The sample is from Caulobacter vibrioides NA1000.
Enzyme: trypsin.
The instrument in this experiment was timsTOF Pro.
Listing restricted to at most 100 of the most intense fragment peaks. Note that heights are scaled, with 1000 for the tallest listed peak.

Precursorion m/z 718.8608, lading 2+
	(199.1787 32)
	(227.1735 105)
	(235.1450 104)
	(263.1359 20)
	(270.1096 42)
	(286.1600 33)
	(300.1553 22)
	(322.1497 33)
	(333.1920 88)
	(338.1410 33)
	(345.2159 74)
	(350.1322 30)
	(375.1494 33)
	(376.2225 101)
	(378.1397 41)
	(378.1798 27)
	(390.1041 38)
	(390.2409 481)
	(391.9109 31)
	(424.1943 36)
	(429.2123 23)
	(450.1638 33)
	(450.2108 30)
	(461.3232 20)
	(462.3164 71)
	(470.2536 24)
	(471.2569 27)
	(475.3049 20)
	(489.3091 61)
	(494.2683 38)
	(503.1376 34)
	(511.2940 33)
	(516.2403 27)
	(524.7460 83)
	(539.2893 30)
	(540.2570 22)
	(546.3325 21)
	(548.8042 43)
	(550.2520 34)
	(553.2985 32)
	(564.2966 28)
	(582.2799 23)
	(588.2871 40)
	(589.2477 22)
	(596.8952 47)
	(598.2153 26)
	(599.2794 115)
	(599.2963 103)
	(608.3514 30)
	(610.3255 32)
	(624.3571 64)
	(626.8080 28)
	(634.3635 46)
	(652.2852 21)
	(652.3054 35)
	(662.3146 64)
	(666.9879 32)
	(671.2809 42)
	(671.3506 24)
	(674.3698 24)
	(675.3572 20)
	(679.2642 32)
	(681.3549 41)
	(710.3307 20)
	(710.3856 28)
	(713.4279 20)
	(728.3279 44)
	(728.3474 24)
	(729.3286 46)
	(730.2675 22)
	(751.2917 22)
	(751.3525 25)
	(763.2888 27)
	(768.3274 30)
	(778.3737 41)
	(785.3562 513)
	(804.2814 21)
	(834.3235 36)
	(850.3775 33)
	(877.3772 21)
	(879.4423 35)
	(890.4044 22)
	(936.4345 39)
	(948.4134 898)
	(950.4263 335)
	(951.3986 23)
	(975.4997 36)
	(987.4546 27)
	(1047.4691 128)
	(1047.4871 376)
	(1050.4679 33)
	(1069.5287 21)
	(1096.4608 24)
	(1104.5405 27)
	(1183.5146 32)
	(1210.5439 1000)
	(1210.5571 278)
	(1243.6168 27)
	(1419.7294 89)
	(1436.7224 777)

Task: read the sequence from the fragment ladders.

Taking the precursor at m/z 718.8608 with its charge of 2+, we get a neutral mass of 1435.707 Da.

y ions in order from the C-terminus, measured from water plus a proton (19.018):
y? 333.1920: +314.1742 = a gap that could be K + W
y? 470.2536: +137.0616 = H
y? 599.2963: +129.0427 = E
y? 728.3279: +129.0316 = E
y? 785.3562: +57.0283 = G
y? 948.4134: +163.0572 = Y
y? 1047.4871: +99.0737 = V
y? 1210.5439: +163.0568 = Y
From the last y ion up to MH+: 226.17 = perhaps L/I + L/I

Take a proton (1.007) as the start and read the b series from the N-terminus:
b2 227.1735: +226.1662 = perhaps L/I + L/I
b3 390.2409: +163.0674 = Y
b4 489.3091: +99.0682 = V
b? 1104.5405: +615.2314 = unidentified residues
The gap from the last b ion to the whole peptide (MH+, less water) is 314.16, which corresponds to a gap that could be K + W

That gives [226.1662 Da]YVYGEEH[314.1742 Da]; these steps do not settle the rest.

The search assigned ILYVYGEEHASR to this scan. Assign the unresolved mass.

226.1662: IL, 226.168 by calculation
314.1742: ASR, 314.170 by calculation
Calculated mass 1435.710 Da; observed 1435.707 Da.

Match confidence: very strong
Peak labels: 199.1787: a2 | 227.1735: b2 | 333.1920: y3 | 376.2225: int LYV | 390.2409: b3 | 470.2536: y4 | 489.3091: b4 | 539.2893: int LYVY | 588.2871: b10^2+ | 599.2963: y5 | 634.3635: b5-H2O | 662.3146: y11^2+ | 710.3307: y6-H2O | 728.3279: y6 | 768.3274: y7-NH3 | 785.3562: y7 | 948.4134: y8 | 1047.4871: y9 | 1104.5405: b9 | 1210.5439: y10 | 1436.7224: p